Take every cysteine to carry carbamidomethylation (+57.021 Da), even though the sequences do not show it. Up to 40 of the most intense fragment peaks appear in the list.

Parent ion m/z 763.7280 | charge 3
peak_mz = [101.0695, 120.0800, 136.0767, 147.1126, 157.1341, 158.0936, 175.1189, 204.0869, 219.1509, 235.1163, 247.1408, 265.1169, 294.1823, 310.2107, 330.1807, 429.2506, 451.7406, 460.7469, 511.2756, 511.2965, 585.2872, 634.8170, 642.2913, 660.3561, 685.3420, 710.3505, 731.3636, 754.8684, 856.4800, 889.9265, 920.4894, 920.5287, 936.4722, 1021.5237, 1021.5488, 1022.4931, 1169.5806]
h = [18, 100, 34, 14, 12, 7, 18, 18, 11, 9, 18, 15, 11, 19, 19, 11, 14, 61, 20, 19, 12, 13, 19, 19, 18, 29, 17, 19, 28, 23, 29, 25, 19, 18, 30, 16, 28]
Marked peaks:
101.0695: imm. Q
120.0800: imm. F
136.0767: imm. Y
157.1341: a2+
158.0936: y1-NH3+
175.1189: y1+
451.7406: y8-H2O++
460.7469: y8++
511.2756: y9++
710.3505: y6+
731.3636: b7+
920.4894: y8+
1021.5237: y9+
1022.4931: b9+
1169.5806: b10+
Putative peptide: ALQM[+15.9949]SLAYQFVTPLTSM[+15.9949]TVR
Est. probability: 90%
Chemical formula: C101H165N25O31S2 | Mass error: +3.4 ppm | Explained intensity: 52% | Cleavages seen: 7 of 19 | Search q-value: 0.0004 | Observed mass: 2288.162 Da | Order not fixed by the main ion series: A1-A7, Y8-Q9, P13-L14, T15-V19

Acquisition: enzyme=trypsin.